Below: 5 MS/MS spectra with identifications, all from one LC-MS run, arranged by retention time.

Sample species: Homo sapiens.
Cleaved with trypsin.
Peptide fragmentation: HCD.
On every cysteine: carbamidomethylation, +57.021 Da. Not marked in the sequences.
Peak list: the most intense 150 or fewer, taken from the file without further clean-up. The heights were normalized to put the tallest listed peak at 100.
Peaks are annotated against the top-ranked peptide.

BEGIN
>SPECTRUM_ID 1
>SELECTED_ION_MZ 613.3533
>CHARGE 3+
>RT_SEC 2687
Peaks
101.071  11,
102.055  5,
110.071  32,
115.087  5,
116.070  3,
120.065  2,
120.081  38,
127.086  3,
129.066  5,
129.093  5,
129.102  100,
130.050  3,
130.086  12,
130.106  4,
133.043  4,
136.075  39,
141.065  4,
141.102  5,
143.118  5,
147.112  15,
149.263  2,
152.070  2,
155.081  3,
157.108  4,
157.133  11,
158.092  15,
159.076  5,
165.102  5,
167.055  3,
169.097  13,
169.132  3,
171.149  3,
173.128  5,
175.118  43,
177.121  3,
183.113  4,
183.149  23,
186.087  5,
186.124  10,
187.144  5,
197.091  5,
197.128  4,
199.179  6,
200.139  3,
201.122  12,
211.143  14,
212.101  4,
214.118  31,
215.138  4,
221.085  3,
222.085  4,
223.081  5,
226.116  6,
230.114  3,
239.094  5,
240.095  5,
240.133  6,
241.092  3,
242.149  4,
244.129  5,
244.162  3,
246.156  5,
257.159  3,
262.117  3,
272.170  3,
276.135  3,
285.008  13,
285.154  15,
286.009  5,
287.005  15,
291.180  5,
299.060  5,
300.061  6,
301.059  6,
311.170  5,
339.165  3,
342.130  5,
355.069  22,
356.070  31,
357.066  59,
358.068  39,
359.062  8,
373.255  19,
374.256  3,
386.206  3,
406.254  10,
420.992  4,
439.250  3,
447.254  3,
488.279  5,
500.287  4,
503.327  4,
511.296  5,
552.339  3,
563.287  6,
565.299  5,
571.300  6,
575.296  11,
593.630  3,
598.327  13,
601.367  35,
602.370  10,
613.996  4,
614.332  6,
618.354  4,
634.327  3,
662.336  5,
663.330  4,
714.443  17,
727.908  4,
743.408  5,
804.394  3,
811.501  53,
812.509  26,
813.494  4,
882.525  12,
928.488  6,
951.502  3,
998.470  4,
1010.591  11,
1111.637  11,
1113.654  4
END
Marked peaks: 175.118 -> y1 | 373.255 -> y3 | 488.279 -> y4 | 601.367 -> y5 | 714.443 -> y6 | 811.501 -> y7 | 406.254 -> y7²⁺ | 882.525 -> y8 | 1010.591 -> y10 | 1111.637 -> y11 | 214.118 -> b2 | 285.154 -> b3 | 157.108 -> y1-H2O | 158.092 -> y1-NH3 | 197.091 -> b2-NH3 | 339.165 -> b4-NH3 | 186.124 -> a2 | 257.159 -> a3 | 212.101 -> int(TGA-H2O) | 230.114 -> int(TGA) | 240.133 -> int(AAP) | 439.250 -> int(PIID) | 374.256 -> y3 M+1 | 602.370 -> y5 M+1 | 812.509 -> y7 M+1
Proposed sequence: VNAAKN[+0.9840]KTGAAPIIDVVR (prob. 0.90) / VNAAKNKTGAAPIIDVVR isolated at M+1 (prob. 0.10)
A deamidated peptide is hard to tell from a heavier isotope of the unmodified one.

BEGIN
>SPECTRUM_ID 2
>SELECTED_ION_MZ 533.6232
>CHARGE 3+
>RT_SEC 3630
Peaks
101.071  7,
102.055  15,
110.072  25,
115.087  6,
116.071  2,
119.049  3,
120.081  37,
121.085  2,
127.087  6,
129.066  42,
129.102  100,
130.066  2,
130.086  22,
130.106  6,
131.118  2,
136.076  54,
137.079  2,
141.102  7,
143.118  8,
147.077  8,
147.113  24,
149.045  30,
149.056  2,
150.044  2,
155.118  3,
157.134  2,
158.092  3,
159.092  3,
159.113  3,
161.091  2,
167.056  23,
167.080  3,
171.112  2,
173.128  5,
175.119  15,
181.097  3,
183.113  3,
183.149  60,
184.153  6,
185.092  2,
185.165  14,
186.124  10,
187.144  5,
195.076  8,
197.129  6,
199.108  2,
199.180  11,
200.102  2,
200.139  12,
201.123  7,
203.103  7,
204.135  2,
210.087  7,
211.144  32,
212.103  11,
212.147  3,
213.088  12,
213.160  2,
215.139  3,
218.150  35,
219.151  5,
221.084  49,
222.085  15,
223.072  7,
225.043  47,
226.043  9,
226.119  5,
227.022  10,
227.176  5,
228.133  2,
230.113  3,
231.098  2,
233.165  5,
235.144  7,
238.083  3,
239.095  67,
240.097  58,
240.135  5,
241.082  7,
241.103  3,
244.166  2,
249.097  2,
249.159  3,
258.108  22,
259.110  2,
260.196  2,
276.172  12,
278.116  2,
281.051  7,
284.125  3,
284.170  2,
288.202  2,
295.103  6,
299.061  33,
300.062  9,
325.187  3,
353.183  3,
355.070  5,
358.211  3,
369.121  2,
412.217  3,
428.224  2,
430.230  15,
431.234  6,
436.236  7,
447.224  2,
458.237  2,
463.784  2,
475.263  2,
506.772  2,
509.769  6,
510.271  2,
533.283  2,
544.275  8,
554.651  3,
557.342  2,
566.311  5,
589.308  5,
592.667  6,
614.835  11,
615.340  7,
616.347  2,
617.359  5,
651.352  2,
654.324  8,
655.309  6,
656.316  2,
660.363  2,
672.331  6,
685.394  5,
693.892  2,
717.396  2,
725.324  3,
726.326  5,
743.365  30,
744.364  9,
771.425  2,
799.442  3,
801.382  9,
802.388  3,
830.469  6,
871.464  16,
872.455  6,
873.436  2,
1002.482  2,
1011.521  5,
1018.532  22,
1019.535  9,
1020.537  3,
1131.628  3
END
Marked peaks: 147.113 -> y1 | 218.150 -> y2 | 430.230 -> y4 | 544.275 -> y5 | 672.331 -> y6 | 743.365 -> y7 | 871.464 -> y8 | 436.236 -> y8²⁺ | 1018.532 -> y9 | 509.769 -> y9²⁺ | 566.311 -> y10²⁺ | 614.835 -> y11²⁺ | 258.108 -> b2 | 129.102 -> y1-H2O | 130.086 -> y1-NH3 | 200.139 -> y2-H2O | 201.123 -> y2-NH3 | 412.217 -> y4-H2O | 654.324 -> y6-H2O | 655.309 -> y6-NH3 | 241.082 -> b2-NH3 | 353.183 -> b3-H2O | 102.055 -> a1 | 230.113 -> a2 | 284.125 -> int(PDA) | 358.211 -> int(PIF) | 475.263 -> int(FKAQ) | 557.342 -> int(PIFKA) | 101.071 -> immonium Q | 120.081 -> immonium F | 121.085 -> immonium F M+1 | 130.106 -> y1-H2O M+1 | 219.151 -> y2 M+1 | 259.110 -> b2 M+1 | 431.234 -> y4 M+1 | 510.271 -> y9²⁺ M+1 | 615.340 -> y11²⁺ M+1 | 656.316 -> y6-NH3 M+1 | 744.364 -> y7 M+1 | 1019.535 -> y9 M+1 | 1020.537 -> y9 M+2
Proposed sequence: EQLPIFKAQNPDAK (prob. 0.99)

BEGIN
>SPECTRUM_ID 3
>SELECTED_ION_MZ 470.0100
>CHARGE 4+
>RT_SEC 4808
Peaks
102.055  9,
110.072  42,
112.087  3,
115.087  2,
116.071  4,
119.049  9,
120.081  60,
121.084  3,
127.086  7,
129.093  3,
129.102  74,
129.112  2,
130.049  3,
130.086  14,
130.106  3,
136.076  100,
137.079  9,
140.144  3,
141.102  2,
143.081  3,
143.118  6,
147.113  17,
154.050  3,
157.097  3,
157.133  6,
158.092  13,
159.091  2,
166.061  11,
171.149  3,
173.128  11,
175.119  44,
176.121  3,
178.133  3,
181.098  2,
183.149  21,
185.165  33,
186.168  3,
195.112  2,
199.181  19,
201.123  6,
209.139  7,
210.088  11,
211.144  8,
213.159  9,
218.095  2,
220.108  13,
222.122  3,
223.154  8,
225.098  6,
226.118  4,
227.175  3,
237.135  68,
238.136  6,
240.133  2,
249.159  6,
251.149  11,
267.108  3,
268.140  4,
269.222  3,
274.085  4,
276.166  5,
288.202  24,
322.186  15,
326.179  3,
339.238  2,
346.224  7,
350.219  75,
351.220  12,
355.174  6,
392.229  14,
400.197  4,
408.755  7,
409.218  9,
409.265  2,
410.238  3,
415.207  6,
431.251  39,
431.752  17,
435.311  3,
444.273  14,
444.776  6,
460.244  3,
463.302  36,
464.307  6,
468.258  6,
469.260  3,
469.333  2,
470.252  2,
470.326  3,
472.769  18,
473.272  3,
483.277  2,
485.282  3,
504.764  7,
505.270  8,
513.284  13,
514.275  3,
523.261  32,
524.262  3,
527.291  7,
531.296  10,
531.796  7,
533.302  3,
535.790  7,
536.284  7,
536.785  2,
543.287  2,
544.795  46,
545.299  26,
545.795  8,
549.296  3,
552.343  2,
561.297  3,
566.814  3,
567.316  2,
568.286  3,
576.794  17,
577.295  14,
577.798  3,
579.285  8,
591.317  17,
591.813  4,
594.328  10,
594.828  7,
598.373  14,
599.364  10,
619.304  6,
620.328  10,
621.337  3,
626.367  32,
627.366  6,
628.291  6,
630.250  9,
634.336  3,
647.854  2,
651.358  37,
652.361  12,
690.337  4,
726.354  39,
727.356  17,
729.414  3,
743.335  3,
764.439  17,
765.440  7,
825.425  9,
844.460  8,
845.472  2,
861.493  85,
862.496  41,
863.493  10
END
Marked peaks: 175.119 -> y1 | 322.186 -> y2 | 409.218 -> y3 | 523.261 -> y4 | 651.358 -> y5 | 326.179 -> y5²⁺ | 764.439 -> y6 | 861.493 -> y7 | 431.251 -> y7²⁺ | 504.764 -> y8²⁺ | 576.794 -> y10²⁺ | 237.135 -> b2 | 350.219 -> b3 | 463.302 -> b4 | 626.367 -> b5 | 158.092 -> y1-NH3 | 634.336 -> y5-NH3 | 844.460 -> y7-NH3 | 472.769 -> y8-CH4SO²⁺ | 544.795 -> y10-CH4SO²⁺ | 568.286 -> y10-NH3²⁺ | 209.139 -> a2 | 435.311 -> a4 | 598.373 -> a5 | 129.102 -> int(VG-CO) | 157.097 -> int(VG) | 183.149 -> int(PL-CO) | 199.181 -> int(IL-CO) | 211.144 -> int(PL) | 223.154 -> int(HI-CO) | 227.175 -> int(IL) | 251.149 -> int(HI) | 339.238 -> int(PLK) | 110.072 -> immonium H | 112.087 -> immonium R-NH3 | 120.081 -> immonium F | 129.112 -> immonium R | 136.076 -> immonium Y | 121.084 -> immonium F M+1 | 137.079 -> immonium Y M+1 | 176.121 -> y1 M+1 | 238.136 -> b2 M+1 | 351.220 -> b3 M+1 | 431.752 -> y7²⁺ M+1 | 464.307 -> b4 M+1 | 473.272 -> y8-CH4SO²⁺ M+1 | 505.270 -> y8²⁺ M+1 | 524.262 -> y4 M+1 | 545.299 -> y10-CH4SO²⁺ M+1 | 545.795 -> y10-CH4SO²⁺ M+2 | 577.295 -> y10²⁺ M+1 | 577.798 -> y10²⁺ M+2 | 627.366 -> b5 M+1 | 652.361 -> y5 M+1 | 765.440 -> y6 M+1 | 862.496 -> y7 M+1 | 863.493 -> y7 M+2
Proposed sequence: VHILYVGSM[+15.9949]PLKNSFR (prob. 0.99)

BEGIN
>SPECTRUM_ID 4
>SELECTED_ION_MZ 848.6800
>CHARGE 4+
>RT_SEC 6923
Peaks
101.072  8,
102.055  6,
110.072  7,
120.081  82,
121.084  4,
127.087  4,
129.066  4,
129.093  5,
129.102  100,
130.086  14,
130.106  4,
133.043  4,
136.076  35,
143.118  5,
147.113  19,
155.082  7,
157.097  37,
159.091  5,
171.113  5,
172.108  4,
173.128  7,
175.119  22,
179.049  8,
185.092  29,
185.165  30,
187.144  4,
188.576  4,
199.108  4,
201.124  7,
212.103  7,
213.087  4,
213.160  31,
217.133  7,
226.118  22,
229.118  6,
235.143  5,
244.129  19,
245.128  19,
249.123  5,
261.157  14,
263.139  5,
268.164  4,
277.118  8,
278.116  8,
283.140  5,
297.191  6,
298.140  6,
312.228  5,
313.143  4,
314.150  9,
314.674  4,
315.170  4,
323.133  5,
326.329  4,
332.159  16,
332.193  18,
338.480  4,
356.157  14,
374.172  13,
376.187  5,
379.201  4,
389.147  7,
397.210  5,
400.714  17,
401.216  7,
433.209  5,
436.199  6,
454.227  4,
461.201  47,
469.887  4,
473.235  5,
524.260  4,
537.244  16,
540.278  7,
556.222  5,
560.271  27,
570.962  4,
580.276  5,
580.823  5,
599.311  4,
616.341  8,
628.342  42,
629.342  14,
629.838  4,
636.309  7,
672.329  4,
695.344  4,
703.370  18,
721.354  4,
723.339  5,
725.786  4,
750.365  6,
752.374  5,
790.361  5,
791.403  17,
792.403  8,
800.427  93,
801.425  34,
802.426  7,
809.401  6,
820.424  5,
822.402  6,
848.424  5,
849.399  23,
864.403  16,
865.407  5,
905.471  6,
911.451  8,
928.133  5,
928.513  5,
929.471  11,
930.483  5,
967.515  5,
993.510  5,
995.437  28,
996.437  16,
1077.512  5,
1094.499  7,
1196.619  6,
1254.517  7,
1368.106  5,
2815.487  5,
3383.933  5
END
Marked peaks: 147.113 -> y1 | 261.157 -> y2 | 332.193 -> y3 | 616.341 -> y6 | 703.370 -> y7 | 800.427 -> y8 | 400.714 -> y8²⁺ | 929.471 -> y9 | 1196.619 -> y12 | 185.092 -> b2 | 332.159 -> b3 | 461.201 -> b4 | 560.271 -> b5 | 723.339 -> b6 | 822.402 -> b7 | 580.276 -> b16³⁺ | 129.102 -> y1-H2O | 130.086 -> y1-NH3 | 244.129 -> y2-NH3 | 315.170 -> y3-NH3 | 599.311 -> y6-NH3 | 911.451 -> y9-H2O | 314.150 -> b3-H2O | 524.260 -> b9-H2O²⁺ | 157.097 -> a2 | 433.209 -> a4 | 695.344 -> a6 | 848.424 -> prec⁴⁺ | 127.087 -> int(GP-CO) | 143.118 -> int(GL-CO) | 155.082 -> int(GP) | 171.113 -> int(GL) | 173.128 -> int(VT-CO) | 201.124 -> int(VT) | 212.103 -> int(GPG) | 217.133 -> int(PF-CO) | 229.118 -> int(EV) | 235.143 -> int(VY-CO) | 245.128 -> int(PF) | 249.123 -> int(FE-CO) | 263.139 -> int(VY) | 268.164 -> int(PGL) | 277.118 -> int(FE) | 283.140 -> int(QGP) | 356.157 -> int(PSGN) | 374.172 -> int(PFE) | 376.187 -> int(FEV) | 397.210 -> int(PGLE) | 401.216 -> int(KSQG) | 473.235 -> int(PFEV) | 540.278 -> int(PSGNIA) | 101.072 -> immonium Q | 102.055 -> immonium E | 120.081 -> immonium F | 136.076 -> immonium Y | 121.084 -> immonium F M+1 | 130.106 -> y1-H2O M+1 | 801.425 -> y8 M+1 | 802.426 -> y8 M+2
Proposed sequence: SPFEVYVDKSQGDASKVTAQGPGLEPSGNIANK isolated at M+1 (prob. 0.90)

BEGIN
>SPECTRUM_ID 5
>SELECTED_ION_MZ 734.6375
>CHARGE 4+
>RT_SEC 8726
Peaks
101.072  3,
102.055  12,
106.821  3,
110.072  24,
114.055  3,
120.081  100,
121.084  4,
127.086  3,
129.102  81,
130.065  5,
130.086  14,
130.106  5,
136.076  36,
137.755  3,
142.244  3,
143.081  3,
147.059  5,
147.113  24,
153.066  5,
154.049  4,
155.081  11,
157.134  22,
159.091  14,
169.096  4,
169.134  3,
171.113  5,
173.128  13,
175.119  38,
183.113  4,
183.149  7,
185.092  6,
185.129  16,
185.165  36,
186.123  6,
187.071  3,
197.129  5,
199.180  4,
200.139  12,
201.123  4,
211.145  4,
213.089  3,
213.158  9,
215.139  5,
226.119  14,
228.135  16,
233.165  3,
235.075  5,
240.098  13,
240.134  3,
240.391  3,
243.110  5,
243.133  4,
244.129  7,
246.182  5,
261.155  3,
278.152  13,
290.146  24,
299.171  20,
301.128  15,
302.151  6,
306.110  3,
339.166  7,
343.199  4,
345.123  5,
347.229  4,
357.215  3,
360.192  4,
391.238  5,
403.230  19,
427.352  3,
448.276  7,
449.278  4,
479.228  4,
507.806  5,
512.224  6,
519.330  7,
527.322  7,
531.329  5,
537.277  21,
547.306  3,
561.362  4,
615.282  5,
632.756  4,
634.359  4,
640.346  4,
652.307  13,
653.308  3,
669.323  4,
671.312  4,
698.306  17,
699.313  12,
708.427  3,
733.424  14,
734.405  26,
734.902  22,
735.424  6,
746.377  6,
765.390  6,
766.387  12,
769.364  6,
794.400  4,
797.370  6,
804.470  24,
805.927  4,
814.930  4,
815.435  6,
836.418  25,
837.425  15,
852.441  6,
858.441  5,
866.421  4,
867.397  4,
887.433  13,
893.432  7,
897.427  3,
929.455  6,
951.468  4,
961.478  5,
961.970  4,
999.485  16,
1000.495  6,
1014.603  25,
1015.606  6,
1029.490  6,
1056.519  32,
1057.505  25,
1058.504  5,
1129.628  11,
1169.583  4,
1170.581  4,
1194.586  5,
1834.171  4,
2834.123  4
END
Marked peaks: 147.113 -> y1 | 278.152 -> y2 | 391.238 -> y3 | 519.330 -> y4 | 634.359 -> y5 | 804.470 -> y7 | 1014.603 -> y9 | 507.806 -> y9²⁺ | 1129.628 -> y10 | 814.930 -> y14²⁺ | 213.158 -> b2 | 360.192 -> b3 | 746.377 -> b6 | 893.432 -> b7 | 1194.586 -> b10 | 961.478 -> b16²⁺ | 129.102 -> y1-H2O | 130.086 -> y1-NH3 | 805.927 -> y14-H2O²⁺ | 1029.490 -> b9-H2O | 185.165 -> a2 | 302.151 -> int(FPG) | 343.199 -> int(VDK) | 357.215 -> int(DKI) | 101.072 -> immonium Q | 102.055 -> immonium E | 120.081 -> immonium F | 121.084 -> immonium F M+1 | 130.106 -> y1-H2O M+1 | 815.435 -> y14²⁺ M+1 | 1015.606 -> y9 M+1
Proposed sequence: VLM[+15.9949]EKEFPGFLENQKDPLAVDKIMK (prob. 0.99)